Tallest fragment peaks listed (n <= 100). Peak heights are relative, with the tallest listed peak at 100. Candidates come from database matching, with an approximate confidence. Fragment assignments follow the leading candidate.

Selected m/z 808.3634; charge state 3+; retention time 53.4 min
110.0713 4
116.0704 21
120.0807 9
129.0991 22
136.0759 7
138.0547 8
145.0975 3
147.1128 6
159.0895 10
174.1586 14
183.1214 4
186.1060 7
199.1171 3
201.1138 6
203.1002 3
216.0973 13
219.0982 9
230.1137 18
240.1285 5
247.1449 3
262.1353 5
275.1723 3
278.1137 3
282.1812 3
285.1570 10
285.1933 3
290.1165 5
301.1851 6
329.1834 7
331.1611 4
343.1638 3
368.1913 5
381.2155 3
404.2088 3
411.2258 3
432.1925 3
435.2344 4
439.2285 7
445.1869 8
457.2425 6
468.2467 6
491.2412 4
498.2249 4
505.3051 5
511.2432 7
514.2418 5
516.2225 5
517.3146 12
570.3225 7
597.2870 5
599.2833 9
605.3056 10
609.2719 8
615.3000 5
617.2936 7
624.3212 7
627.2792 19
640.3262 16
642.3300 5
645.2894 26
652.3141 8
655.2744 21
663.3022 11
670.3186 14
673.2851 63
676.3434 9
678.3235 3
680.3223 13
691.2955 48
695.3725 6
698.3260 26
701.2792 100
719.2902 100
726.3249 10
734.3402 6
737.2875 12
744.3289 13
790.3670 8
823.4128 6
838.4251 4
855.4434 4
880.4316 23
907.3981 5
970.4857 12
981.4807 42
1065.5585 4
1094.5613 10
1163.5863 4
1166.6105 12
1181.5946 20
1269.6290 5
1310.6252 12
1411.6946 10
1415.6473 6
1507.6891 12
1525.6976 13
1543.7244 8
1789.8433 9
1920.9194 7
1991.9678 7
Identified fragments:
* 147.1128 = y1+
* 381.2155 = y3+
* 468.2467 = y4+
* 605.3056 = y5+
* 676.3434 = y6+
* 823.4128 = y7+
* 880.4316 = y8+
* 981.4807 = y9+
* 491.2412 = y9++
* 1094.5613 = y10+
* 1181.5946 = y11+
* 1310.6252 = y12+
* 1411.6946 = y13+
* 1789.8433 = y16+
* 285.1570 = b4+
* 432.1925 = b5+
* 1163.5863 = y11-H2O+
* 368.1913 = b5-CH4SO+
* 439.2285 = b6-CH4SO+
* 110.0713 = immonium H
* 120.0807 = immonium F
* 136.0759 = immonium Y
Suggested sequence: GGVAM(+15.99)AMYNTTESITGFAHSSFK
Confidence: fair
Could also be: GGVAMAM(+15.99)YNTTESITGFAHSSFK, speculative
Observed mass: 2422.068 Da

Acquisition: Protein digestion was performed with trypsin.